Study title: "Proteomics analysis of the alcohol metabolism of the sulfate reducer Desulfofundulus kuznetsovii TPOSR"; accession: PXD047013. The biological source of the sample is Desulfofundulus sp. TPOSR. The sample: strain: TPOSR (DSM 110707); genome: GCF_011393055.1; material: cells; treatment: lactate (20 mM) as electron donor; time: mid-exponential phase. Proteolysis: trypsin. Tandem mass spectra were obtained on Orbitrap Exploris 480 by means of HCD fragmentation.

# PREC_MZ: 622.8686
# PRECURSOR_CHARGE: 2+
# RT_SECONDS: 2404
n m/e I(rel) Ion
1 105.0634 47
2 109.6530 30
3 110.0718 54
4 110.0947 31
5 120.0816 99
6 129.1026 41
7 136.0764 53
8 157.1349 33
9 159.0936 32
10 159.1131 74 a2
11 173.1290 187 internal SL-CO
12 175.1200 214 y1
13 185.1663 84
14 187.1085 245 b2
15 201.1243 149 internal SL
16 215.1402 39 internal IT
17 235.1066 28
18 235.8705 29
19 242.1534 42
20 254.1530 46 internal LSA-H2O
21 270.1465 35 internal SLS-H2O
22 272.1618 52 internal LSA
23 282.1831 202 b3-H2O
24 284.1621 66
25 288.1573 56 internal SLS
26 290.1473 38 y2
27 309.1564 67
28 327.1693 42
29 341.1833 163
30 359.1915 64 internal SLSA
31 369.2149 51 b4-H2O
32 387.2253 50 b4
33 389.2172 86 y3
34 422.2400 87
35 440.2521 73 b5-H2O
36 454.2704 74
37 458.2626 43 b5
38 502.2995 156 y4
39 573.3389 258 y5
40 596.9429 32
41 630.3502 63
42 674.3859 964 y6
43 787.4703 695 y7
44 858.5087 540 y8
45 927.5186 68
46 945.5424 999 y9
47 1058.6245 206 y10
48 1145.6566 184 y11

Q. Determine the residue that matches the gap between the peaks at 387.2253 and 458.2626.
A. Gap 71.0373: alanine (A), residue mass 71.0371.

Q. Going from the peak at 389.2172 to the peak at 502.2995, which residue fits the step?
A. Delta = 113.0823; match: leucine or isoleucine (L/I) (residue mass 113.0841).

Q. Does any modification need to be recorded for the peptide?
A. No reportable modification.

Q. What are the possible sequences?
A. VSLSAITALVDR (0.99)

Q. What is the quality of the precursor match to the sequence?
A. Calculated m/z 622.8641 implies an error of +7.3 ppm.

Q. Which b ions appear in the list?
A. b2, b4 and b5.

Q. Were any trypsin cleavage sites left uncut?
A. No.